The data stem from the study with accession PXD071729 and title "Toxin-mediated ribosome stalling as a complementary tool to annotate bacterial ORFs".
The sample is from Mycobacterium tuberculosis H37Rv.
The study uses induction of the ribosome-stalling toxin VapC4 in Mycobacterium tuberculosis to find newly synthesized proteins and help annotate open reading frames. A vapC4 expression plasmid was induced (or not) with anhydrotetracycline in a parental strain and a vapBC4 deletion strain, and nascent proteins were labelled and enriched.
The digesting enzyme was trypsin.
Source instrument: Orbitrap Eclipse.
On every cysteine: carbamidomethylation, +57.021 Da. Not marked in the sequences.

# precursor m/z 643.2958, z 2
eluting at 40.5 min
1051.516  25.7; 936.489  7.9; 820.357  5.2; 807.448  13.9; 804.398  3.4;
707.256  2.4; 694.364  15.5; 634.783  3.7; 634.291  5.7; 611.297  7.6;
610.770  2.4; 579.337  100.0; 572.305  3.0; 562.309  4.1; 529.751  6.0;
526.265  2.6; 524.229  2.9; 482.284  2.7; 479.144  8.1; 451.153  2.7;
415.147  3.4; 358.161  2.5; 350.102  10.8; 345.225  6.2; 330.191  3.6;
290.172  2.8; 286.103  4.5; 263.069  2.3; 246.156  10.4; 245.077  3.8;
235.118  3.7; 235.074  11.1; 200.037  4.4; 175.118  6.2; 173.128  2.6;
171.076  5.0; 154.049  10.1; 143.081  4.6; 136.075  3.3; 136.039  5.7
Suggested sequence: SM(ox)DELDPHVAR - almost certain, 99%
Modifications: oxidation on M2
Share of listed intensity explained: 83%
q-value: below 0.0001
Organism: Mycobacterium tuberculosis
Neutral mass: 1284.577 Da
Assignments:
* 171.076 = b(2)-CH4SO
* 175.118 = y(1)
* 235.074 = b(2)
* 235.118 = internal-PH
* 245.077 = internal-DE
* 246.156 = y(2)
* 263.069 = internal-M(ox)D
* 286.103 = b(3)-CH4SO
* 290.172 = y(5)^2
* 345.225 = y(3)
* 350.102 = b(3)
* 358.161 = internal-DEL
* 415.147 = b(4)-CH4SO
* 451.153 = a(4)
* 479.144 = b(4)
* 482.284 = y(4)
* 526.265 = y(9)^2
* 562.309 = y(5)-NH3
* 579.337 = y(5)
* 611.297 = p-CH4SO^2
* 634.291 = p-H2O^2
* 634.783 = p-NH3^2
* 694.364 = y(6)
* 707.256 = b(6)
* 807.448 = y(7)
* 936.489 = y(8)
* 1051.516 = y(9)